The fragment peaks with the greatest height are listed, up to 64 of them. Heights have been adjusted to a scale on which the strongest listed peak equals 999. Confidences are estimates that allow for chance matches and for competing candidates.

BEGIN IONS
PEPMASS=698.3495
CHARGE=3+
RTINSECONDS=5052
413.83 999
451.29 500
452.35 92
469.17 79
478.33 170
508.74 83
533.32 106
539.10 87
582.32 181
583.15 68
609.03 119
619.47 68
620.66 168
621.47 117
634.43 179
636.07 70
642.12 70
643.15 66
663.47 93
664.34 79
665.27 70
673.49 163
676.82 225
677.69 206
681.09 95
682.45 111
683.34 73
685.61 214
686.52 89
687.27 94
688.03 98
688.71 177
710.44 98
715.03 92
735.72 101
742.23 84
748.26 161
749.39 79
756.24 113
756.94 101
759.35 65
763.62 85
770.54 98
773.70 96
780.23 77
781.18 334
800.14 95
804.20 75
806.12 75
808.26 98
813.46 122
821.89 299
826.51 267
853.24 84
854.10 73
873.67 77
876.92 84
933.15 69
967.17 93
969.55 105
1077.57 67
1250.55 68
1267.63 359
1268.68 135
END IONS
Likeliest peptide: YQLQSQENFEPFMK[TMTpro] (very high)
Chemical formula: C89[13C]7H142N20[15N]2O28S
Precursor error: +0.3 ppm
Share of listed intensity explained: 50%
Taxon: Mus musculus
Observed mass: 2092.027 Da
Order taken from the database: Y1-Q4, S5-Q6, N8-F9, P11-F12
Assignments: y4++ (413.83), y1+ (451.29), y1+ isotope (452.35), y5++ (478.33), b4+ (533.32), y2+ (582.32), y2+ isotope (583.15), y7++ (609.03), b10++ (634.43), y8++ (673.49), b6+ (748.26), b6+ isotope (749.39), b12++ (756.24), y10++ (781.18), b13++ (821.89), y4+ (826.51), b10-NH3+ (1250.55), b10+ (1267.63), b10+ isotope (1268.68)

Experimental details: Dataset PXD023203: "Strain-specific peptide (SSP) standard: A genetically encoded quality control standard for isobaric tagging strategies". Source species: Mus musculus. Mouse liver proteins digested with trypsin, peptides labelled with TMTpro 16-plex, pooled 1:1 across channels, C18 SPE; Orbitrap Eclipse LC-MS with hrMS2, SPS-MS3 or RTS-MS3 acquisition, with or without FAIMS. Conditions of this sample: material: liver; mixed channels: liver from 8 mouse strains (129S1/SvImJ, A/J, C57BL/6J, CAST/EiJ, NOD/ShiLtJ, NZO/HlLtJ, PWK/PhJ, WSB/EiJ). Enzymatic digestion was performed using trypsin. For these measurements the instrument was Orbitrap Eclipse and fragmentation was done by CID. Fragments were measured at unit resolution, so match them within 0.5 m/z.